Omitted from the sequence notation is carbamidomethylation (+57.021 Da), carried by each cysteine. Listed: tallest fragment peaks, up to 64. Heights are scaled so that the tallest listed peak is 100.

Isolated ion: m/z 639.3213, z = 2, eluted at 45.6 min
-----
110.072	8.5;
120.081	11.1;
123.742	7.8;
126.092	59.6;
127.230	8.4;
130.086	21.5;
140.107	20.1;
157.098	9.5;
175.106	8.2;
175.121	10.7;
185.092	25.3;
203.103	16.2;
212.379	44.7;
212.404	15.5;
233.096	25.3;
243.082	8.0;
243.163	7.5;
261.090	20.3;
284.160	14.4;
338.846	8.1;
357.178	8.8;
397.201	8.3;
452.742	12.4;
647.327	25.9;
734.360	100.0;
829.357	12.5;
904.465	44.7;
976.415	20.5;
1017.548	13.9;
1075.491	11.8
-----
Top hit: EMIK(+42.01)SGMNVAR
Reliability: 99%
Next best: nothing close
PTMs: acetylation on K4
Formula: C52H92N16O17S2
Monoisotopic mass: 1276.6268 Da
Intensity explained: 53%
Protein: Pyruvate kinase PKM (Pkm, P52480)
Organism: Mus musculus
Order not fixed by the main ion series: E1-M2, G6-A10
Matched peaks: 734.360 [y7], 126.092 [Imm-K(ac)-NH3], 904.465 [y8], 647.327 [y6], 233.096 [a2], 261.090 [b2], 1017.548 [y9], 452.742 [y8²⁺], 175.121 [y1], 243.082 [b2-H2O]

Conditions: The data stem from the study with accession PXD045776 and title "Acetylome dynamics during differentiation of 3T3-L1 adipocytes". Sample origin: Mus musculus. The sample: strain: 3T3-L1; material: differentiating adipocyte cells; extract: acetyl-lysine peptide immunoaffinity enrichment. Proteolysis: trypsin. MS used: Q Exactive HF.